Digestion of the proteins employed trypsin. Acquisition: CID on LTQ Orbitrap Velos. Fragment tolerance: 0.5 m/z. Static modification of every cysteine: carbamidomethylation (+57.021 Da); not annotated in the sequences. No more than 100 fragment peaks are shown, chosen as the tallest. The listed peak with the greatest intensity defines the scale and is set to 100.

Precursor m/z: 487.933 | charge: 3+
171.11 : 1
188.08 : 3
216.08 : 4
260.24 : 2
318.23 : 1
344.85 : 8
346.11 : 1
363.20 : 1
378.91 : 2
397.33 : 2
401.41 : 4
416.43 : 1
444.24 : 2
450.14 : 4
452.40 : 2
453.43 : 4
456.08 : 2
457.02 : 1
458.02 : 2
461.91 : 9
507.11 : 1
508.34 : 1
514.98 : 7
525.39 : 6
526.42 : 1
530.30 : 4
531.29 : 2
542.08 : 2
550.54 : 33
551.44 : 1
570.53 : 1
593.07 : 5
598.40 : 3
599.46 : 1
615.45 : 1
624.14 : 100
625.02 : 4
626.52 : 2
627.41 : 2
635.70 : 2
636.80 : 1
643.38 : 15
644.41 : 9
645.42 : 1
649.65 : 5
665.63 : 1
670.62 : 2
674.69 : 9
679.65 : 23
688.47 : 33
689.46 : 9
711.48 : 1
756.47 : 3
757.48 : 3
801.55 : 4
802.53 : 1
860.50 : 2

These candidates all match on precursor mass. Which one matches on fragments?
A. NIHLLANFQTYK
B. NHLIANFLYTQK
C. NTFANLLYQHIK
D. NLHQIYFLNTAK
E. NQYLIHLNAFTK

Candidate C, NTFANLLYQHIK. Series b and y, matched ions: 3 for A, 3 for B, 14 for C, 2 for D and 1 for E.

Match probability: 99%
Fragment annotation: y10^2+ 624.14 | y9^2+ 550.54 | y5 688.47 | b6-H2O 643.38 | y5 M+1 689.46 | y11^2+ 674.69 | y5^2+ 344.85 | y8^2+ 514.98 | y4 525.39 | b2 216.08 | y11^3+ 450.14 | y6^2+ 401.41 | y6 801.55 | b5-H2O 530.30 | b7-H2O 756.47 | a2 188.08 | b7-H2O^2+ 378.91 | y4 M+1 526.42 | y6 M+1 802.53